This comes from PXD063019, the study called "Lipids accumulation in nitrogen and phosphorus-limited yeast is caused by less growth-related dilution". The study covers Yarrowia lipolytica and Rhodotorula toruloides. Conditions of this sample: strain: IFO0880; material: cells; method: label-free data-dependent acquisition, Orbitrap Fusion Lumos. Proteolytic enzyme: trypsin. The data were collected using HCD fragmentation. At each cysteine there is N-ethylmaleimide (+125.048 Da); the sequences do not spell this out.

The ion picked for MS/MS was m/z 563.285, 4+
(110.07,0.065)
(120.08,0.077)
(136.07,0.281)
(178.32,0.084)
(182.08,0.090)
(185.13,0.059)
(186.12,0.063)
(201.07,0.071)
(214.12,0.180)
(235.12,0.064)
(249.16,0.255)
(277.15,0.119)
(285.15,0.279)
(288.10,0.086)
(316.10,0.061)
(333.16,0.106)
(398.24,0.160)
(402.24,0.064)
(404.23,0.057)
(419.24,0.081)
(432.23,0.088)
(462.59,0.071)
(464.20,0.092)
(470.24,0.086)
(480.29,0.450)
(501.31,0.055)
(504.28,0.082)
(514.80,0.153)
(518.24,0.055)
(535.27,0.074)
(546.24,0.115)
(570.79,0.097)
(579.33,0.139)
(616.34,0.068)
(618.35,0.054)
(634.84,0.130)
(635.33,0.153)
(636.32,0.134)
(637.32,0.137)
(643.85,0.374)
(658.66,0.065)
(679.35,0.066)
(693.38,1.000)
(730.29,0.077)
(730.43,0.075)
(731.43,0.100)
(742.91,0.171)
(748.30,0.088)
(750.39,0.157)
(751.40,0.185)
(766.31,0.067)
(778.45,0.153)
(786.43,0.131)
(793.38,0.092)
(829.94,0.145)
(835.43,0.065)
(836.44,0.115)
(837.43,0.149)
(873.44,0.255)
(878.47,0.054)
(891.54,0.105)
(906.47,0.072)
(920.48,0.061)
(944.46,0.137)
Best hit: LYCSSSVVEEHLNALPHVK - 0.99
PTMs: only the fixed ones | Monoisotopic mass: 2249.1151 Da | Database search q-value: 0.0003 | Neutral mass: 2249.111 Da
Identified fragments: 110.07: imm. H, 136.07: imm. Y, 185.13: internal-AL, 235.12: internal-PH, 249.16: a2, 277.15: b2, 288.10: internal-CS-CO, 316.10: internal-CS, 462.59: y12+++, 480.29: y4, 514.80: y9++, 579.33: y10++, 634.84: y11-H2O++, 643.85: y11++, 658.66: y17+++, 693.38: y12++, 742.91: y13++, 748.30: b6-H2O, 766.31: b6, 778.45: y7, 786.43: y14++, 829.94: y15++, 891.54: y8
Probably mixed in: RVYPYAVSLMETVR, 3+, precursor 561.97. Ions: 419.24: b3, 504.28: y4, 679.35: b5, 750.39: b6, 835.43: y7